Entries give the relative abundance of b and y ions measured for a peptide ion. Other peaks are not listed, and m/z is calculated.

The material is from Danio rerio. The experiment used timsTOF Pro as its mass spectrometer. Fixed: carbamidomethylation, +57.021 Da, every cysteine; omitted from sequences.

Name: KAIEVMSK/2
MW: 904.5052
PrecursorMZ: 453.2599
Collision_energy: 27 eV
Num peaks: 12
200.14 5 b2
234.14 8 y2
313.22 5 b3
365.19 54 y3
442.27 32 b4
464.25 47 y4
541.33 36 b5
593.30 76 y5
672.37 40 b6
706.38 100 y6
759.41 24 b7
777.42 70 y7

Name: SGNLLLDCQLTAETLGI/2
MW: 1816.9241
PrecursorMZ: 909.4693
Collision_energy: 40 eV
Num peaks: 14
302.21 63 y3
372.19 25 b4
403.26 48 y4
485.27 51 b5
532.30 49 y5
598.36 100 b6
603.33 32 y6
704.38 12 y7
713.38 34 b7
817.47 44 y8
873.41 47 b8
1001.47 56 b9
1114.56 12 b10
1215.60 27 b11

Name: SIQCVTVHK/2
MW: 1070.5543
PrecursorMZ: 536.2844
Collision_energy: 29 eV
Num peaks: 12
201.12 45 b2
284.17 100 y2
329.18 46 b3
383.24 26 y3
484.29 50 y4
489.21 25 b4
583.36 48 y5
588.28 24 b5
689.33 10 b6
743.39 28 y6
871.45 30 y7
984.53 5 y8

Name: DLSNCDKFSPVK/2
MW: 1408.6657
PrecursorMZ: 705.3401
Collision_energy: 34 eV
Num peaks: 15
229.12 100 b2
246.18 62 y2
316.15 63 b3
343.23 63 y3
430.27 51 y4
577.33 33 y5
590.22 33 b5
705.25 35 b6
705.43 11 y6
820.46 54 y7
980.41 23 b8
980.49 19 y8
1067.45 66 b9
1094.53 48 y9
1181.56 46 y10